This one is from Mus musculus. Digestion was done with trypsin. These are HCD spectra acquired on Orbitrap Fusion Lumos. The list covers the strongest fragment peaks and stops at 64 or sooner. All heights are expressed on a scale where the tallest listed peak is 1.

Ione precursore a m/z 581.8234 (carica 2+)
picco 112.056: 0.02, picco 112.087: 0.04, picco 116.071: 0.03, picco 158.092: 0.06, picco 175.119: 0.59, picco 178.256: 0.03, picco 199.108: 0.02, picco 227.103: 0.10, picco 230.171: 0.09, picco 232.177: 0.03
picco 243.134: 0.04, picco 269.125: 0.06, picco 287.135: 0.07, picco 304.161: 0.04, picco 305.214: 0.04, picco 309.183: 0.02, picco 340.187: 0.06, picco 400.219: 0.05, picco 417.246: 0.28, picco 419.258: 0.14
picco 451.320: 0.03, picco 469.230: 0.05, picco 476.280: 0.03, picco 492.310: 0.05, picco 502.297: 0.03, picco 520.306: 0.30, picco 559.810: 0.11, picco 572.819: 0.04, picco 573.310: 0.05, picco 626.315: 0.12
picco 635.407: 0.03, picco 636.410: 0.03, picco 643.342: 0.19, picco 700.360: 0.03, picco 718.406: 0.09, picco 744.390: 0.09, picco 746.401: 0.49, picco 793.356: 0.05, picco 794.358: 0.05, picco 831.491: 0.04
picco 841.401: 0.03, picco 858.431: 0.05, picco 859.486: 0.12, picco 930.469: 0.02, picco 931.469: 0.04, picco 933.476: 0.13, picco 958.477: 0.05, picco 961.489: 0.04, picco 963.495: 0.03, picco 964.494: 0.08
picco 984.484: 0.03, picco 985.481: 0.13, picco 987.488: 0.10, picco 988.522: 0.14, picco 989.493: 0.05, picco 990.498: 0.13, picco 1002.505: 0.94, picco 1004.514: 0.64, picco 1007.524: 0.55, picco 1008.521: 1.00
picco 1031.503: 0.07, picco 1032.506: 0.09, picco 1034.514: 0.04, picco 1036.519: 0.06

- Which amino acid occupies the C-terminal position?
  Arginine [R].

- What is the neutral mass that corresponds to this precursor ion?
  1161.632 Da, the result of (m/z minus 1.00728) times 2.

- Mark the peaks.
  - y1, 175.119
- y2, 304.161
- y3, 417.246
- y5, 643.342
- y6, 744.390
- b1, 419.258
- b2, 520.306
- b4, 746.401
- b5, 859.486
- b6, 988.522
- y1-NH3, 158.092
- y2-NH3, 287.135
- y3-NH3, 400.219
- y5-NH3, 626.315
- b2-H2O, 502.297
- a2, 492.310
- a4, 718.406
- a5, 831.491
- parent-H2O^2, 572.819
- parent-NH3^2, 573.310
- internal PEI, 340.187
- internal PEIE, 469.230
- imm(R-NH3), 112.087
- tag ion, 305.214

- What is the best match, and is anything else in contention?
  [+304.2071]-NTPEIER
Confidence: 0.98
Also possible: none

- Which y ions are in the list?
  y1, y2, y3, y5 and y6.

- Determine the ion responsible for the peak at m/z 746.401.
  m/z 746.401 is identified as b4, representing the first 4 residues (NTPE), charge 1+.